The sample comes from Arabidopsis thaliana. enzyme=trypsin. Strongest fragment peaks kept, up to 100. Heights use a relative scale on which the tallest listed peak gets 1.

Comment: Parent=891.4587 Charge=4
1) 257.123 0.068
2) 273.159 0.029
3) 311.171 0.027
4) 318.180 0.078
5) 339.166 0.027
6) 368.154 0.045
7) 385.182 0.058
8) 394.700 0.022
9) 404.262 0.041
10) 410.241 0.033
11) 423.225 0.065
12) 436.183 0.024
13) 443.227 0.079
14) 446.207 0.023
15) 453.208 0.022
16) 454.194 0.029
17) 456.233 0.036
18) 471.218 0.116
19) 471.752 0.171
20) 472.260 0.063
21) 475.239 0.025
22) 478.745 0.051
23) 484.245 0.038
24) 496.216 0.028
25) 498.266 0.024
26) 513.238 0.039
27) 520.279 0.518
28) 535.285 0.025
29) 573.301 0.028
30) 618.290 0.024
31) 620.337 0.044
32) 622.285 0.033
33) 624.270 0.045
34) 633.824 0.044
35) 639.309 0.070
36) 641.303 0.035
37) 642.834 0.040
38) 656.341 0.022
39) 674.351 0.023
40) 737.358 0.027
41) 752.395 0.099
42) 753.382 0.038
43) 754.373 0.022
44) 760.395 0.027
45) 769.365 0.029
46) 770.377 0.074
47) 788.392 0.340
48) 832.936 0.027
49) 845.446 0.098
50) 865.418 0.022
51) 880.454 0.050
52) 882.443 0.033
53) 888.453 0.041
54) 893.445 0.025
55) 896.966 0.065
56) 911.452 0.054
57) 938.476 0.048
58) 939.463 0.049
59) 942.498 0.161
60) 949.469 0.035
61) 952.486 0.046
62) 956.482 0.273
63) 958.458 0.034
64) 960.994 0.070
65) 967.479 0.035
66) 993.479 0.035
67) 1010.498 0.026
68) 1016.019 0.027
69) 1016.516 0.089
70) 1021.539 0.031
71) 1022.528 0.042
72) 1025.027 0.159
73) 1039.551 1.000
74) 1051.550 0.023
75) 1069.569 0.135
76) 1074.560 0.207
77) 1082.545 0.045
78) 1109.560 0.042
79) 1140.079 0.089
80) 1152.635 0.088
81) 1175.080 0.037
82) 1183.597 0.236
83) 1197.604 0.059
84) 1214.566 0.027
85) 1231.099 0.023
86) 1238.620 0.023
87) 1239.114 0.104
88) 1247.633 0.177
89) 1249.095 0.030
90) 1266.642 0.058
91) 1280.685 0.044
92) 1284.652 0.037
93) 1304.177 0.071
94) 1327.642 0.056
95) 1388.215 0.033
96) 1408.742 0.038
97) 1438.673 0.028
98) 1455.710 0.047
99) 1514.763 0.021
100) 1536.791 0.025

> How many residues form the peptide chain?
The peptide has 32 residues.

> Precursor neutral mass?
By the relation M = (m/z − 1.00728) × 4, M is 3561.806 Da.

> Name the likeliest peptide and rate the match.
LGFPGTTNPAIQSMVQQQQQQQLPPPQSETRK (99%)

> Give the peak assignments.
m/z 257.123: internal QQ
m/z 318.180: b3
m/z 385.182: internal QQQ
m/z 404.262: y3
m/z 410.241: internal PAIQ
m/z 423.225: y7²⁺
m/z 446.207: internal QSMV
m/z 471.218: internal PGTTN
m/z 471.752: y8²⁺
m/z 472.260: b5
m/z 498.266: internal QQQL
m/z 513.238: internal QQQQ
m/z 520.279: y9²⁺
m/z 573.301: b6
m/z 620.337: y5
m/z 656.341: b7-H2O
m/z 674.351: b7
m/z 760.395: y19³⁺
m/z 770.377: b8-H2O
m/z 788.392: b8
m/z 832.936: y14²⁺
m/z 845.446: y7
m/z 888.453: y15-NH3²⁺
m/z 896.966: y15²⁺
m/z 938.476: b10-H2O
m/z 939.463: b10-NH3
m/z 942.498: y8
m/z 952.486: y16-NH3²⁺
m/z 956.482: b10
m/z 960.994: y16²⁺
m/z 1016.019: y17-H2O²⁺
m/z 1016.516: y17-NH3²⁺
m/z 1021.539: y9-H2O
m/z 1022.528: y9-NH3
m/z 1025.027: y17²⁺
m/z 1039.551: y9
m/z 1051.550: b11-H2O
m/z 1069.569: b11
m/z 1074.560: y18²⁺
m/z 1082.545: y29³⁺
m/z 1140.079: y19²⁺
m/z 1152.635: y10
m/z 1175.080: y20-NH3²⁺
m/z 1183.597: y20²⁺
m/z 1238.620: y21-H2O²⁺
m/z 1239.114: y21-NH3²⁺
m/z 1247.633: y21²⁺
m/z 1266.642: b13-H2O
m/z 1280.685: y11
m/z 1284.652: b13
m/z 1304.177: y22²⁺
m/z 1388.215: y24²⁺
m/z 1408.742: y12
m/z 1514.763: b15

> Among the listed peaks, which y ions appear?
y3, y5, y7, y8, y9, y10, y11, y12, y14, y15, y16, y17, y18, y19, y20, y21, y22, y24 and y29.

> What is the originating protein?
UTP:RNA uridylyltransferase 1 (URT1, O64642), residues 123 to 154 (not unique: other genes encoding it, 2).

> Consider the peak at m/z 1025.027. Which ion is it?
The peak at m/z 1025.027 belongs to y17²⁺, i.e. the last 17 residues (QQQQQQQLPPPQSETRK), charge 2+.

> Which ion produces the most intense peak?
m/z 1039.551 is due to y9, that is, the last 9 residues (PPPQSETRK), charge 1+.